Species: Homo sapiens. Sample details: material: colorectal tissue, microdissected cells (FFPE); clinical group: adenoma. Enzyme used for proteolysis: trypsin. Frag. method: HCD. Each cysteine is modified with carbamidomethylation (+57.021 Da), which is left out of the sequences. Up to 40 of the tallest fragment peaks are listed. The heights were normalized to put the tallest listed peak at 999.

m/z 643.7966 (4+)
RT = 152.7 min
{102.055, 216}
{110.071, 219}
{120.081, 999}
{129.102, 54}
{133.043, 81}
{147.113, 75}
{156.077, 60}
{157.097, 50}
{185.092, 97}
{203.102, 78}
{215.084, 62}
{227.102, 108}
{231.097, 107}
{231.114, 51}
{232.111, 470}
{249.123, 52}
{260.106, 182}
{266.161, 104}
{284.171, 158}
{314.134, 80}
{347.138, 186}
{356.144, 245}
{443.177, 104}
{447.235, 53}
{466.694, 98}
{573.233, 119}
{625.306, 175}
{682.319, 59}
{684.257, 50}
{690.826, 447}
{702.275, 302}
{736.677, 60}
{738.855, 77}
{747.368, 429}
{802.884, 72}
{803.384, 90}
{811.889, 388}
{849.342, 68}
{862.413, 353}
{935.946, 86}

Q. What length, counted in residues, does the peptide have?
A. A total of 20 residues.

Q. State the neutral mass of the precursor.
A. 2571.157 Da, the result of (m/z minus 1.00728) times 4.

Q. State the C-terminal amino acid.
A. Residue: lysine (K).

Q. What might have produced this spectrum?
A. CVSPEEFTEIMNQREQFYHK - near certain

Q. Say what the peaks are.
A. y1 +K (147.113), y2 +H (284.171), y3 +Y (447.235), y9++ (625.306), y10++ +M (690.826), y11++ +I (747.368), y12++ +E (811.889), y13++ +T (862.413), y14++ +F (935.946), b2 +CV (260.106), b3 +S (347.138), b5 +PE (573.233), b6 +E (702.275), b7 +F (849.342), y1-H2O (129.102), y2-H2O (266.161), y10-NH3++ (682.319), y11-NH3++ (738.855), y12-H2O++ (802.884), y12-NH3++ (803.384), a1 (133.043), a2 (232.111), internal SP-CO (157.097), internal SP (185.092), internal TE-CO (203.102), internal PE (227.102), internal TE (231.097), internal FT-H2O (231.114), internal FT (249.123), internal SPE (314.134), internal PEE (356.144), internal SPEE (443.177), imm(E) (102.055), imm(H) (110.071), imm(F) (120.081)

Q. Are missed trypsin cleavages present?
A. 1 found, after R14.